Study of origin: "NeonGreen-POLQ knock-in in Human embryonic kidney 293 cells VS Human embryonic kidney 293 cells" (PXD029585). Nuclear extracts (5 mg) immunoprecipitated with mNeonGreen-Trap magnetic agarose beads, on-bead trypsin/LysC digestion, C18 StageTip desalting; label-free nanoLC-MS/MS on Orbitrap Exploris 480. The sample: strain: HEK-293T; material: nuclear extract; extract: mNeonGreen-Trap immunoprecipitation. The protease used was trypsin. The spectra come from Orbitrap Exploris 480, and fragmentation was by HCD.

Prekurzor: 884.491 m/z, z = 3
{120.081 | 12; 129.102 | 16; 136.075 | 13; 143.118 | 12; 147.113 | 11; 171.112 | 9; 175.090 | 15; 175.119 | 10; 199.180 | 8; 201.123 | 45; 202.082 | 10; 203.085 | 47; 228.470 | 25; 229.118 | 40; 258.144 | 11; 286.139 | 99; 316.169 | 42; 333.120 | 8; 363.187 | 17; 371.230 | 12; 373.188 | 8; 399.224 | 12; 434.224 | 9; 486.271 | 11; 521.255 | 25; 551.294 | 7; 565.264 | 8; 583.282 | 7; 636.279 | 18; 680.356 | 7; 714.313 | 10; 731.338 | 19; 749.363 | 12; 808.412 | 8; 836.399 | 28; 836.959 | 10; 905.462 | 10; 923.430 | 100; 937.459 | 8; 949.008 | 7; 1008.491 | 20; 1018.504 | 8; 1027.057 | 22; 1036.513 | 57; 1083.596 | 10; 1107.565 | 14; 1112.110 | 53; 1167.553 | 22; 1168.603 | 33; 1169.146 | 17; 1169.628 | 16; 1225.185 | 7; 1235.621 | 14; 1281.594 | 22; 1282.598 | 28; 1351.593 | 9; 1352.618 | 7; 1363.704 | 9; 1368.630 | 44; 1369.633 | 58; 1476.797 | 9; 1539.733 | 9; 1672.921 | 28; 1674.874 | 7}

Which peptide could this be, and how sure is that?
MALIGLGVSHPVLKQVAEQFLNMR
ID confidence: very high
Other candidates: none

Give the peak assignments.
imm. F (120.081), a2 (175.090), y1 (175.119), b2 (203.085), b3 (316.169), b5 (486.271), y5 (680.356), y6 (808.412), y14 2+ (836.959), y7 (937.459), y16 2+ (949.008), y8 (1008.491), y18 2+ (1027.057), y19 2+ (1083.596), y9 (1107.565), y20 2+ (1112.110), y22 2+ (1225.185), y10 (1235.621), y11 (1363.704), y12 (1476.797), y14 (1672.921)
Likely co-fragmented peptide: DLGLSNMISSLDSASEK, charge 2, m/z 883.93; its peaks: y1 (147.113), b2 (229.118), b3 (286.139), y3 (363.187), b4 (399.224), y4 (434.224), y5 (521.255), y6 (636.279), b7 (731.338), y7 (749.363), y8 (836.399), y9 (923.430), y10 (1036.513), y11 (1167.553), y12 (1281.594), y13 (1368.630)